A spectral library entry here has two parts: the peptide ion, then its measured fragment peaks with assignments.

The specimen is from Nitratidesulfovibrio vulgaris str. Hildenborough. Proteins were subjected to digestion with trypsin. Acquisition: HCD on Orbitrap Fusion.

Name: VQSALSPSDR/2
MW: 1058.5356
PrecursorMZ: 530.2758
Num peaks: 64
104.486 3
104.522 4
104.629 4
104.672 4
110.057 5
110.102 4
110.219 4
116.083 4
116.118 4
116.140 4
116.165 4
116.169 4
116.247 5
116.251 4
116.274 5
117.103 17
122.669 4
122.674 4
122.769 5
122.806 4
122.824 4
122.876 4
130.002 4
146.167 4
155.429 6
173.478 71
175.120 21 y1
189.243 5
202.859 4
202.879 6
202.963 4
203.016 4
211.108 8 b2-NH3
218.335 4
228.135 29 b2
235.812 4
237.236 6
276.192 5
288.205 7
300.684 6
315.166 4 b3
323.980 5
328.637 5
329.618 5
342.915 5
352.931 5
360.674 6
397.864 5
438.852 5
440.614 5
474.234 16 y4
479.935 4
561.266 28 y5
621.292 6
621.348 5
638.861 5
674.351 21 y6
706.944 6
737.070 5
745.389 21 y7
774.140 5
832.419 100 y8
861.858 5
943.451 6 y9-NH3
Assignment confidence: 99%